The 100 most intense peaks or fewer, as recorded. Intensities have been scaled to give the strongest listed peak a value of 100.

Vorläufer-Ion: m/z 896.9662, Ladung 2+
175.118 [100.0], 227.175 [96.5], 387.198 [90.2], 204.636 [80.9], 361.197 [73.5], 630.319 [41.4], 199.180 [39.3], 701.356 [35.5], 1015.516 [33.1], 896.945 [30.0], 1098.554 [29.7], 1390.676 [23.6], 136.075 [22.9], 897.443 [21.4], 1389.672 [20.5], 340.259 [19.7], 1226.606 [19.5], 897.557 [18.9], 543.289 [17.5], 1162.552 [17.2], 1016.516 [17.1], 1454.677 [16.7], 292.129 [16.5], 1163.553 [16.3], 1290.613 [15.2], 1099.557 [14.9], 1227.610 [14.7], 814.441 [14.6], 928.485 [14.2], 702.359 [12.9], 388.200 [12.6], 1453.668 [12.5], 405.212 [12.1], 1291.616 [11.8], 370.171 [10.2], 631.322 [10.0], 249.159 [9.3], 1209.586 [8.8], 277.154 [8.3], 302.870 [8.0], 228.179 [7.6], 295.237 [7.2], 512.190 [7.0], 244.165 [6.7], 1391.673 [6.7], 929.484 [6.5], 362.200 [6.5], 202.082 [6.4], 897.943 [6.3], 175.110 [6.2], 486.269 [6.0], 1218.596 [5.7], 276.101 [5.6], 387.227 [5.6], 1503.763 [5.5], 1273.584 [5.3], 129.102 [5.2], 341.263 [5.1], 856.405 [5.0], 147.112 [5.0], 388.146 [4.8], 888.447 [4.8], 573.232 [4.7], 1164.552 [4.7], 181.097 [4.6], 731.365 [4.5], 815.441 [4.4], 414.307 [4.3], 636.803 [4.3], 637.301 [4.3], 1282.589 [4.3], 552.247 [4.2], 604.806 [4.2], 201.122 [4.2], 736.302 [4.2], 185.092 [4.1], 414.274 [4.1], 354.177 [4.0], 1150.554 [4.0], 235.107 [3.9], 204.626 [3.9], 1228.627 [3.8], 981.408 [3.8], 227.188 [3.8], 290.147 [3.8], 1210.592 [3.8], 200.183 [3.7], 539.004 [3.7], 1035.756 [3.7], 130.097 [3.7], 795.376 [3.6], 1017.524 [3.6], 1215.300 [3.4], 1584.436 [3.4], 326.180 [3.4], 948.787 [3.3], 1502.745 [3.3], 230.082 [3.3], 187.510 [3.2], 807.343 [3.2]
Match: LLIYQM(ox)SNLASGVPDR (weak); else LLLYQM(ox)SNLASGVPDR (weak)
Measured neutral mass: 1791.918 Da
Peaks accounted for (best match):
* 175.118 = y1 +R
* 290.147 = y2 +D
* 387.198 = y3 +P
* 486.269 = y4 +V
* 543.289 = y5 +G
* 630.319 = y6 +S
* 701.356 = y7 +A
* 814.441 = y8 +L
* 928.485 = y9 +N
* 1015.516 = y10 +S
* 1162.552 = y11 +M(ox)
* 1290.613 = y12 +Q
* 1453.668 = y13 +Y
* 227.175 = b2 +LL
* 340.259 = b3 +I
* 370.171 = y3-NH3
* 1098.554 = y11-CH4SO
* 1226.606 = y12-CH4SO
* 1273.584 = y12-NH3
* 636.803 = y12-H2O(2+)
* 1389.672 = y13-CH4SO
* 199.180 = a2
* 888.447 = p-NH3(2+)
* 202.082 = int SN
* 249.159 = int IY-CO
* 276.101 = int QM(ox)
* 277.154 = int IY
* 292.129 = int YQ
* 405.212 = int IYQ
* 552.247 = int IYQM(ox)
* 136.075 = Y immonium
* 200.183 = a2 M+1
* 228.179 = b2 M+1
* 341.263 = b3 M+1
* 388.200 = y3 M+1
* 631.322 = y6 M+1
* 637.301 = y12-H2O(2+) M+1
* 702.359 = y7 M+1
* 815.441 = y8 M+1
* 929.484 = y9 M+1
* 1016.516 = y10 M+1
* 1017.524 = y10 M+2
* 1099.557 = y11-CH4SO M+1
* 1163.553 = y11 M+1
* 1164.552 = y11 M+2
* 1227.610 = y12-CH4SO M+1
* 1291.616 = y12 M+1
* 1390.676 = y13-CH4SO M+1
* 1391.673 = y13-CH4SO M+2
* 1454.677 = y13 M+1

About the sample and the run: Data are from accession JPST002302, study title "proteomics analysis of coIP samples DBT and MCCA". The sample derives from Mus musculus. Digested with trypsin. The spectra come from Q Exactive, and fragmentation was by HCD.